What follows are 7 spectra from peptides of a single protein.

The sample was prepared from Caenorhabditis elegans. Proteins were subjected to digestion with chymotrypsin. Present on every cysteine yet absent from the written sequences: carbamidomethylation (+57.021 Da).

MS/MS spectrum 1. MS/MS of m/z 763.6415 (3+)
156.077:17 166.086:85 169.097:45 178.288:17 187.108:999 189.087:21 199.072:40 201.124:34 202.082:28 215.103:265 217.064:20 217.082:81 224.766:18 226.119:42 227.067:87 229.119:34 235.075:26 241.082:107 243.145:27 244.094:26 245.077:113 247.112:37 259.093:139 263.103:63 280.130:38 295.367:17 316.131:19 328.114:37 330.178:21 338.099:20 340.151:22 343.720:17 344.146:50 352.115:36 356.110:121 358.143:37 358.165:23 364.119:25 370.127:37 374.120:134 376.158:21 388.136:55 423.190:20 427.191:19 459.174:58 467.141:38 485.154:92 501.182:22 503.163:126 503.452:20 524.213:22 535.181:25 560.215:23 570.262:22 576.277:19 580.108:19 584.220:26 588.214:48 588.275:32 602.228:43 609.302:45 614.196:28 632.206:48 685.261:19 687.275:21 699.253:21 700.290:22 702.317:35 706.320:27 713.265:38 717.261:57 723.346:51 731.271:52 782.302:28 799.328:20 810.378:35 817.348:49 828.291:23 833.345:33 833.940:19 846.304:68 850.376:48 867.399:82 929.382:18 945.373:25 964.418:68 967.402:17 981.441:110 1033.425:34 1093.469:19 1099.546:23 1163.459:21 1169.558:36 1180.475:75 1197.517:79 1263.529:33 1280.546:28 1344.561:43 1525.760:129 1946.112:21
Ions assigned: y1 +F (166.086) | y2 +N (280.130) | y5 +KSN (609.302) | y6 +N (723.346) | y7 +S (810.378) | y8 +G (867.399) | y9 +N (981.441) | y11 +SE (1197.517) | y12 +M(+15.99) (1344.561) | b2 +DV (215.103) | b3 +E (344.146) | b4 +D (459.174) | b5 +E (588.214) | b6 +E (717.261) | b7 +E (846.304) | b8 +V (945.373) | y2-NH3 (263.103) | y6-NH3 (706.320) | y8-NH3 (850.376) | y9-NH3 (964.418) | b6-H2O (699.253) | b7-H2O (828.291) | a2 (187.108) | int. SE-CO (189.087) | int. SE-H2O (199.072) | int. VE-CO (201.124) | int. SN (202.082) | int. M(+15.99)S-H2O (217.064) | int. SE (217.082) | int. ED-H2O (227.067) | int. VE (229.119) | int. M(+15.99)S (235.075) | int. EE-H2O (241.082) | int. NK (243.145) | int. EN (244.094) | int. ED (245.077) | int. VM(+15.99) (247.112) | int. EE (259.093) | int. SNK (330.178) | int. EEV-H2O (340.151) | int. EDE-H2O (356.110) | int. EVM(+15.99)-H2O (358.143) | int. EEV (358.165) | int. M(+15.99)SE (364.119) | int. EEE-H2O (370.127) | int. EDE (374.120) | int. EVM(+15.99) (376.158) | int. EEE (388.136) | int. EDEE (503.163)
Putative IDs:
1. DVEDEEEVM(+15.99)SENGSNKSNNF: almost certain

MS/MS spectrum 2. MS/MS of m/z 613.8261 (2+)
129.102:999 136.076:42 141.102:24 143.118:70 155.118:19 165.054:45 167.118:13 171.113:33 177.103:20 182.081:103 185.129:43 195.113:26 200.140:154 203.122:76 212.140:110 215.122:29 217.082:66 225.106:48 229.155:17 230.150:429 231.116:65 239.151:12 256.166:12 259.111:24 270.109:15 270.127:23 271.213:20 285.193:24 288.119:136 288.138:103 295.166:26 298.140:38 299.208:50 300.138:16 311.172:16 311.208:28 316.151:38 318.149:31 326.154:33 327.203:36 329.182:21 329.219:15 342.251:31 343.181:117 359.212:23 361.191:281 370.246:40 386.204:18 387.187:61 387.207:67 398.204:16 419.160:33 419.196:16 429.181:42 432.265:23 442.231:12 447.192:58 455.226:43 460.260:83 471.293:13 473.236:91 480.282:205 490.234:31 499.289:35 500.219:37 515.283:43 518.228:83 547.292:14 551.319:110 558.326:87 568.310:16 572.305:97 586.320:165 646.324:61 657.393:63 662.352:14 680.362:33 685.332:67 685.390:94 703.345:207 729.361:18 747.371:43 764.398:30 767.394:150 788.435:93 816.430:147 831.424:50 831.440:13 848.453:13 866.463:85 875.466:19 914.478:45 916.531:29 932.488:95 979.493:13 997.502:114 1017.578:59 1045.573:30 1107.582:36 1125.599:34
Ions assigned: y1 +Y (182.081) | y2 +I (295.166) | y4 +KG (480.282) | y5 +A (551.319) | y6 +E (680.362) | y7 +S (767.394) | y8 +V (866.463) | y9 +M (997.502) | y10 +K (1125.599) | b2 +TK (230.150) | b3 +M (361.191) | b4 +V (460.260) | b5 +S (547.292) | b7 +EA (747.371) | b8 +K (875.466) | b9 +G (932.488) | b10 +I (1045.573) | y6-H2O (662.352) | y8-H2O (848.453) | y9-H2O (979.493) | y10-H2O (1107.582) | b2-H2O (212.140) | b3-H2O (343.181) | b7-H2O (729.361) | b9-H2O (914.478) | a4 (432.265) | a10 (1017.578) | int. SEA-H2O (270.109) | int. SEA (288.119) | int. VSE-H2O (298.140) | int. KGI (299.208) | int. MVS-H2O (300.138) | int. EAK-H2O (311.172) | int. VSE (316.151) | int. MVS (318.149) | int. EAK (329.182) | int. KMV (359.212) | int. AKGI (370.246) | int. EAKG (386.204) | int. VSEA (387.187) | int. MVSE (447.192) | immonium Y (136.076)
Putative IDs:
1. TKMVSEAKGIY: almost certain

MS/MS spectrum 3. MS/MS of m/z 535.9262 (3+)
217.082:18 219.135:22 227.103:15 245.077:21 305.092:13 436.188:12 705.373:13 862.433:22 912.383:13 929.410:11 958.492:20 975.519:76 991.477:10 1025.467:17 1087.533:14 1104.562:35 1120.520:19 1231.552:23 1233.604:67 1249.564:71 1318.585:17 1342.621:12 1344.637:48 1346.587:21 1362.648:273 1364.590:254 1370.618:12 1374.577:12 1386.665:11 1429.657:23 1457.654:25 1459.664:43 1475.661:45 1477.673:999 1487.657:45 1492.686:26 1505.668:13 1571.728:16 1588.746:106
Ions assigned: y2 +SL (219.135) | y4 +CG (436.188) | y6 +RI (705.373) | y8 +NR (975.519) | y9 +E (1104.562) | y10 +E (1233.604) | y11 +E (1362.648) | y12 +D (1477.673) | y8-NH3 (958.492) | y9-NH3 (1087.533) | y11-H2O (1344.637) | y12-H2O (1459.664) | b2-NH3 (227.103) | b11-NH3 (1370.618) | b12-NH3 (1457.654) | int. DE-CO (217.082) | int. DE (245.077) | int. CGS (305.092)
Putative IDs:
1. KDEEENRRICGSL: almost certain

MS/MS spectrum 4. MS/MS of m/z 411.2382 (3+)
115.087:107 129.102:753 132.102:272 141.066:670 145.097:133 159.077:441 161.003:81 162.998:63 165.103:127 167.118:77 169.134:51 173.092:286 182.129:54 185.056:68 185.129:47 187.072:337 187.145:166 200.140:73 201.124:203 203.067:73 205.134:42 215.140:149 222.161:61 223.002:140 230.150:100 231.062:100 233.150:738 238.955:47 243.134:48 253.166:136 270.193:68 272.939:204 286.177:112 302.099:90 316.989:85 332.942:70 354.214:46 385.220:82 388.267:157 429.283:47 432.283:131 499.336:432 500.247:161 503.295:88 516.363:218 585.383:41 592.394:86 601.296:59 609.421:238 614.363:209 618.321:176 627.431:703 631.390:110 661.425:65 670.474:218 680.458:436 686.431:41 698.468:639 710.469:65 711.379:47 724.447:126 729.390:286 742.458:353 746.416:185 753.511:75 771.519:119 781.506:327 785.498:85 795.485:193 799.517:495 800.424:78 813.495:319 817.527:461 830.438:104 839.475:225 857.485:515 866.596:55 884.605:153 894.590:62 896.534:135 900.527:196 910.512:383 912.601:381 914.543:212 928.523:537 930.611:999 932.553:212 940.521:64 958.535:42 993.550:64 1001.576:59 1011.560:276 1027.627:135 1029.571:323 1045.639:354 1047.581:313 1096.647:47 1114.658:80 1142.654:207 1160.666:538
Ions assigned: y1 +L (132.102) | y2 +T (233.150) | y4 +KA (432.283) | y6 +TK (661.425) | y7 +R (817.527) | y8 +I (930.611) | y9 +D (1045.639) | y10 +D (1160.666) | b2 +AD (187.072) | b3 +D (302.099) | b7 (800.424) | b8 +K (928.523) | y2-H2O (215.140) | y3-H2O (286.177) | y7-H2O (799.517) | y8-H2O (912.601) | y9-H2O (1027.627) | y10-H2O (1142.654) | b8-H2O (910.512) | a2 (159.077) | a8 (900.527) | int. DIR (385.220) | int. TKKA (429.283) | int. IRTK (499.336) | int. DDIR (500.247)
Putative IDs:
1. ADDIRTKKATL: almost certain

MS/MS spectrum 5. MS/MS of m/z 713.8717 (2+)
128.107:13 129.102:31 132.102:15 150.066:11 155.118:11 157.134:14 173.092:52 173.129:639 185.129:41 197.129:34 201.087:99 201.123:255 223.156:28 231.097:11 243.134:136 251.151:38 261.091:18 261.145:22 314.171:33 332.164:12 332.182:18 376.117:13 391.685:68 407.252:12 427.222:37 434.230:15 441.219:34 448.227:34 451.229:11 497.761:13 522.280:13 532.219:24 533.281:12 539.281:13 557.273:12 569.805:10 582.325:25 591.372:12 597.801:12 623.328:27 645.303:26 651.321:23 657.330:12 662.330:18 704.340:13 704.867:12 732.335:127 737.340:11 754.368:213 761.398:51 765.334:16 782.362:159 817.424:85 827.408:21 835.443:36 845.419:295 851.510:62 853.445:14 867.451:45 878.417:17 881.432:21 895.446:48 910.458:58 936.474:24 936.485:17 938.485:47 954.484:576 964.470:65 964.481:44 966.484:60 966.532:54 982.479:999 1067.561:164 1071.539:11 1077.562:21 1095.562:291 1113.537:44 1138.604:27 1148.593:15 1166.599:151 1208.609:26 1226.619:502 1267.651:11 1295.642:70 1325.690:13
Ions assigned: y1 +L (132.102) | y2 +E (261.145) | y3 +A (332.182) | y5 +HI (582.325) | y7 +RL (851.510) | y8 +D (966.532) | y10 +ME (1226.619) | y11 +V (1325.690) | b2 +TV (201.123) | b3 +M (332.164) | b6 +EDR (732.335) | b7 +L (845.419) | b8 +H (982.479) | b9 +I (1095.562) | b10 +A (1166.599) | b11 +E (1295.642) | y2-H2O (243.134) | y3-H2O (314.171) | y10-H2O (1208.609) | b7-H2O (827.408) | b8-H2O (964.470) | b9-H2O (1077.562) | b9-H2O++ (539.281) | b10-H2O (1148.593) | a2 (173.129) | a6 (704.340) | a7 (817.424) | a8 (954.484) | a9 (1067.561) | a10 (1138.604) | a11 (1267.651) | precursor-H2O++ (704.867) | int. IA-CO (157.134) | int. AE-CO (173.092) | int. IA (185.129) | int. AE (201.087) | int. LH-CO (223.156) | int. LH (251.151) | int. ME (261.091) | int. MED (376.117) | int. RLH (407.252) | int. HIAE (451.229) | int. DRLH (522.280) | int. MEDR (532.219)
Putative IDs:
1. TVMEDRLHIAEL: almost certain

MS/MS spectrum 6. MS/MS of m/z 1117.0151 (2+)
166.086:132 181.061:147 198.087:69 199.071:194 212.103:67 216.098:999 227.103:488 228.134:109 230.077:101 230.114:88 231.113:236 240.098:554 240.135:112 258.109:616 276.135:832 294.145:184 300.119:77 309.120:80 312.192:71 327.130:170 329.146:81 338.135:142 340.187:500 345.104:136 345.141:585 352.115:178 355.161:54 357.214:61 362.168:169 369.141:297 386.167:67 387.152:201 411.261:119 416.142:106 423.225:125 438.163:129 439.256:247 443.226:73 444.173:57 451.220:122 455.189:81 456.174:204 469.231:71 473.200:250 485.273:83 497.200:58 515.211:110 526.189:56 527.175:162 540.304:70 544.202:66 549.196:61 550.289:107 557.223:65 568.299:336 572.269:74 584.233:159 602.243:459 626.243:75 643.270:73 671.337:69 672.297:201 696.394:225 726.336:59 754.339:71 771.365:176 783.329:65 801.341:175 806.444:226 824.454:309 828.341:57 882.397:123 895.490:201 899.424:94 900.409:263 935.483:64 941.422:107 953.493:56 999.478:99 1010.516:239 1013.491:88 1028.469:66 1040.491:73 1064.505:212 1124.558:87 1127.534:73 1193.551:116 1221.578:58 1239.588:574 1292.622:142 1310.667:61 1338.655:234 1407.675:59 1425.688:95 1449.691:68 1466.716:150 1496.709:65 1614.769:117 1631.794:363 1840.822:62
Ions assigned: y1 +F (166.086) | y2 +Q (294.145) | y9 (1064.505) | y10 +E (1193.551) | y11 +V (1292.622) | y14 +PEI (1631.794) | b2 +SQ (216.098) | b3 +E (345.141) | b4 +Q (473.200) | b5 +E (602.243) | b7 +PE (828.341) | b8 +I (941.422) | b9 +V (1040.491) | b12 +EKQ (1425.688) | b16 (1840.822) | y2-H2O (276.135) | y14-NH3 (1614.769) | b2-H2O (198.087) | b2-NH3 (199.071) | b3-H2O (327.130) | b4-H2O (455.189) | b4-NH3 (456.174) | b5-H2O (584.233) | b12-H2O (1407.675) | int. NDV (329.146) | int. PEI (340.187) | int. DND (345.104) | int. QEP (355.161) | int. VEK (357.214) | int. EQE-H2O (369.141) | int. QEQ (386.167) | int. EQE (387.152) | int. ADND (416.142) | int. PEIV (439.256) | int. KQAD (443.226) | int. DNDV (444.173) | int. EPEI (469.231) | int. VEKQ (485.273) | int. QEQE (515.211) | int. PEIVE (568.299) | int. PEIVEK (696.394)
Putative IDs:
1. SQEQEPEIVEKQADNDVQF: almost certain

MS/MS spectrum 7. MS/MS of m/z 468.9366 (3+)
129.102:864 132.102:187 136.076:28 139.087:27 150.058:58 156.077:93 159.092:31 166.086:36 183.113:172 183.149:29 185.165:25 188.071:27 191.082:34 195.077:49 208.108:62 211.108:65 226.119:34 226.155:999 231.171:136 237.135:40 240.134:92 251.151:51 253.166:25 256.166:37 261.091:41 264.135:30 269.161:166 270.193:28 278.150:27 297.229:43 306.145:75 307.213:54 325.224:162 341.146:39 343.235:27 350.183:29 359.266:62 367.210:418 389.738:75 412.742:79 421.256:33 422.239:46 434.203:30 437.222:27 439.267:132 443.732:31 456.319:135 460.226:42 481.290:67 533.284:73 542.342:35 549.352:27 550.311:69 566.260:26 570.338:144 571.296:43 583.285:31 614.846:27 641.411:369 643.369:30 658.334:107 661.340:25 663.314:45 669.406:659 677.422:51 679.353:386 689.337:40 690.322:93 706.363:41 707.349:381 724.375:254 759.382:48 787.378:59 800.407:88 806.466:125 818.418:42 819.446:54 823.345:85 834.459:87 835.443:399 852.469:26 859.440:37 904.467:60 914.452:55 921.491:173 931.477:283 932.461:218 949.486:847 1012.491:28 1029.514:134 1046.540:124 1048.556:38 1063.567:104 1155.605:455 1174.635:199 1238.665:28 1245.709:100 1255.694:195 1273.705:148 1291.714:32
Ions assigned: y1 +L (132.102) | y2 +V (231.171) | y3 +K (359.266) | y4 +P (456.319) | b2 +(-17.03)-QV (211.108) | b3 +R (367.210) | b6 +PNE (707.349) | b7 +K (835.443) | b8 +N (949.486) | b9 +P (1046.540) | b10 +K (1174.635) | b11 +V (1273.705) | b3-NH3 (350.183) | b6-H2O (689.337) | b6-NH3 (690.322) | b7-NH3 (818.418) | b8-H2O (931.477) | b8-NH3 (932.461) | b9-NH3 (1029.514) | b11-H2O (1255.694) | a2 (183.113) | a6 (679.353) | a8 (921.491) | a11 (1245.709) | int. PKV (325.224) | int. PNE (341.146) | int. NPKV (439.267) | int. PNEKN (583.285)
Putative IDs:
1. (-17.03)-QVRPNEKNPKVL: almost certain

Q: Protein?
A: Synaptonemal complex protein 4 (syp-4, Q9N5K3).

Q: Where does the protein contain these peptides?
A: QVRPNEKNPKVL (7-18), TKMVSEAKGIY (49-59), TVMEDRLHIAEL (87-98), ADDIRTKKATL (196-206), KDEEENRRICGSL (246-258), SQEQEPEIVEKQADNDVQF (447-465), DVEDEEEVMSENGSNKSNNF (476-495).

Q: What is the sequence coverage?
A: The covered part amounts to 98 of 605 residues (16%).